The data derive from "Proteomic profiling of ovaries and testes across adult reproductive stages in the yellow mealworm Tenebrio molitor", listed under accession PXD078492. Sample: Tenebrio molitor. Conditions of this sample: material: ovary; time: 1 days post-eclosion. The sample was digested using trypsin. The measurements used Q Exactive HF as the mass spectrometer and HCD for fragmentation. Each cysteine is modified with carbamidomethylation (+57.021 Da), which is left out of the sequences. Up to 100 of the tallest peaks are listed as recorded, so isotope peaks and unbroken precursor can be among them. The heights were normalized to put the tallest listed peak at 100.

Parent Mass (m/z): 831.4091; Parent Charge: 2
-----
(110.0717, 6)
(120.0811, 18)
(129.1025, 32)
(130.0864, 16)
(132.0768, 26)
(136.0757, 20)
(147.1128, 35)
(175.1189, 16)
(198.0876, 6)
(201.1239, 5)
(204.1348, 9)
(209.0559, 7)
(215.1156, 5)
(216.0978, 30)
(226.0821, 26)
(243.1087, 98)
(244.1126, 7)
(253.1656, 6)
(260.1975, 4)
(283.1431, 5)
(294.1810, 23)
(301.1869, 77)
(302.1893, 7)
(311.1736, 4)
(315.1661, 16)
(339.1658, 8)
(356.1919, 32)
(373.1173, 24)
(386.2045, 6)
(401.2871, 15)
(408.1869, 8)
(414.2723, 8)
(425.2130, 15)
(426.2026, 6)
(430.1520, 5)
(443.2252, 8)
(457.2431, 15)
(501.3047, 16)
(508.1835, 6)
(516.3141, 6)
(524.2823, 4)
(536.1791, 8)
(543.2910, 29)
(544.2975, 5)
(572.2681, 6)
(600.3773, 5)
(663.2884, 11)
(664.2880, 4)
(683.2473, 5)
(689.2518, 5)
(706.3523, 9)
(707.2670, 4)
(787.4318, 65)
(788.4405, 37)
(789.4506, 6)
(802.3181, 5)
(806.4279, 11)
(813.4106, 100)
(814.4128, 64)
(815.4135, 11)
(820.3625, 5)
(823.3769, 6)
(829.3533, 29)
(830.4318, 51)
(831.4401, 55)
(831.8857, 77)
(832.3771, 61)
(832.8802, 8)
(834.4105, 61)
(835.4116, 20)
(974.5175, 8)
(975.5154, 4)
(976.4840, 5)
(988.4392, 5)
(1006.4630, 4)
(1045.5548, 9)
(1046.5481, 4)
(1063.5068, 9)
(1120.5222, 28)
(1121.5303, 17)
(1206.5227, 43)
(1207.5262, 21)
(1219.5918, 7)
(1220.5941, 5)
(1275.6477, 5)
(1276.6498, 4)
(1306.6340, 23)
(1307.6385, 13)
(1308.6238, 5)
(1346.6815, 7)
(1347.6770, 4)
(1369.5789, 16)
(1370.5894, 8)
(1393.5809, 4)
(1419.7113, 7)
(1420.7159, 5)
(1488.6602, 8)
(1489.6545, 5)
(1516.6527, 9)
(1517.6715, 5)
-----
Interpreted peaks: 147.1128 is y1 +K, 204.1348 is y2 +G, 301.1869 is y3 +P, 414.2723 is y4 +L, 501.3047 is y5 +S, 600.3773 is y6 +V, 976.4840 is y9 +CSE, 1063.5068 is y10 +S, 1120.5222 is y11 +G, 1219.5918 is y12 +V, 1306.6340 is y13 +S, 1419.7113 is y14 +I, 243.1087 is b2 +NQ, 356.1919 is b3 +I, 443.2252 is b4 +S, 129.1025 is y1-H2O, 130.0864 is y1-NH3, 226.0821 is b2-NH3, 339.1658 is b3-NH3, 425.2130 is b4-H2O, 426.2026 is b4-NH3, 524.2823 is b5-H2O, 829.3533 is b8-NH3, 215.1156 is a2, 244.1126 is b2 13C, 302.1893 is y3 13C, 1121.5303 is y11 13C, 1220.5941 is y12 13C, 1307.6385 is y13 13C, 1420.7159 is y14 13C
Proposed peptide: NQISVGSCSEVSLPGK
Confidence: 99%
Runners-up: none found
Theoretical neutral mass: 1660.8090 Da; Mass error: -3.2 ppm; Explained intensity: 32%; Cleavages seen: 12 of 15; Protein match: Calponin-homology (CH) domain-containing protein (GEV33_006062, A0A8J6HDC3); Protein positions: 1827-1842; Residues the ladder does not order: N1-Q2, C8-E10